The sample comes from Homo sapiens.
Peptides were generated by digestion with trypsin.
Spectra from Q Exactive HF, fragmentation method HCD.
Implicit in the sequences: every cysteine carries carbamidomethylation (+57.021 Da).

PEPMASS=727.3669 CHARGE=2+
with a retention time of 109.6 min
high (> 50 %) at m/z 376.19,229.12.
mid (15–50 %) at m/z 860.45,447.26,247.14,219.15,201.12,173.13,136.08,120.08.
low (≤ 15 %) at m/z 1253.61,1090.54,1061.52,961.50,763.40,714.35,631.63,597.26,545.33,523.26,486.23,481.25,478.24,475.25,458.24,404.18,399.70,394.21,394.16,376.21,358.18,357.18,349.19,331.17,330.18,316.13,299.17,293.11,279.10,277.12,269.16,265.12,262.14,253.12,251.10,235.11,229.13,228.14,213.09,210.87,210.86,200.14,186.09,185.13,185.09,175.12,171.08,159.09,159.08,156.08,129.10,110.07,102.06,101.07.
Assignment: SIYETPSMGLLDK
Estimated confidence: 0.85
Competing matches: none found
Modified residues: none; Calculated mass: 1452.7170 Da; Error: +1.5 ppm; Explained intensity: 24%; Bonds covered: 7 of 12; From protein: Eukaryotic translation initiation factor 3 subunit B (EIF3B, P55884); Residues: 447-459; Organism: Homo sapiens; Neutral mass: 1452.719 Da; Termini: one end was not made by the enzyme
Peaks accounted for: 262.14 y2 +DK; 545.33 y5 +GLL; 763.40 y7 +SM; 860.45 y8 +P; 961.50 y9 +T; 481.25 y9++; 1090.54 y10 +E; 1253.61 y11 +Y; 201.12 b2 +SI; 129.10 y1-H2O; 173.13 a2; 316.13 int. PSM; 394.16 int. YET; 102.06 imm(E); 136.08 imm(Y)